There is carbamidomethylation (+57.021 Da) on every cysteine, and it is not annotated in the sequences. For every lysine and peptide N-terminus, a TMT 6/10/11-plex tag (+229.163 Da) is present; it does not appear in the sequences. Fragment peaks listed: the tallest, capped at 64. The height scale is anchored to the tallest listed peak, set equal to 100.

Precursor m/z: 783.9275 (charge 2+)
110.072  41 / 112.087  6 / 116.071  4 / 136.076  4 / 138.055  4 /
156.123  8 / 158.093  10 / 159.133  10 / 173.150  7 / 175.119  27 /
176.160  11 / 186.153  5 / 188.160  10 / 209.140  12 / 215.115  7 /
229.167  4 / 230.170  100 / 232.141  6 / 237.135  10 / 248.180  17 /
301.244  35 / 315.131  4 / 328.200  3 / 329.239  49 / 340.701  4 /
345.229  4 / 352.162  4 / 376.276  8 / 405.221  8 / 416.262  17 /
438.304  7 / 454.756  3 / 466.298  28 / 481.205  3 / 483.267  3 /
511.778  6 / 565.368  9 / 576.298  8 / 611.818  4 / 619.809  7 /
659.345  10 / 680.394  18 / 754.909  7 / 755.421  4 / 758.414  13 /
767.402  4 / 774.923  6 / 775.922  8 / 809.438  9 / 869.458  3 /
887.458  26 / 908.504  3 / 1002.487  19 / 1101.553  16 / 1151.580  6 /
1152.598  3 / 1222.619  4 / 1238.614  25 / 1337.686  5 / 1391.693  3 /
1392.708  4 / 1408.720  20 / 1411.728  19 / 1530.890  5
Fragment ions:
y1: 175.119
y2: 232.141
y3: 345.229
y4: 416.262
y7: 659.345
y8: 758.414
y9: 887.458
y10: 1002.487
y11: 1101.553
y12: 1238.614
y12 2+: 619.809
b1: 329.239
b2: 466.298
b3: 565.368
b4: 680.394
b5: 809.438
b6: 908.504
b6 2+: 454.756
b7 2+: 483.267
b8 2+: 511.778
b9: 1151.580
b9 2+: 576.298
b10: 1222.619
b10 2+: 611.818
y1-NH3: 158.093
y2-NH3: 215.115
y3-NH3: 328.200
a1: 301.244
a2: 438.304
prec-H2O 2+: 774.923
HV-CO internal: 209.140
HV internal: 237.135
GGEA internal: 315.131
HVD internal: 352.162
HVDE internal: 481.205
imm(H): 110.072
imm(R-NH3): 112.087
tag ion: 230.170
ID: VHVDEVGGEALGR [almost certain]
Mass error: +2.5 ppm
Matched intensity: 75%
Backbone bonds with an ion: 12 of 12
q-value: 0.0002
From protein: Hemoglobin beta (HBB, D4QBB3)
Protein's organism: Bos taurus
Neutral mass: 1565.840 Da
Order not fixed by the main ion series: none

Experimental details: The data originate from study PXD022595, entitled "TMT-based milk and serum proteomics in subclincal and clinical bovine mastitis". Sample organism: Bos taurus. BCA protein assay; 35 µg protein reduced (DTT), alkylated (IAA), acetone-precipitated, trypsin-digested; TMT sixplex labelling with pooled internal standard; DDA LC-MS/MS on Q Exactive. Sample conditions: material: serum. The proteins underwent trypsin digestion. The spectra were recorded on Q Exactive.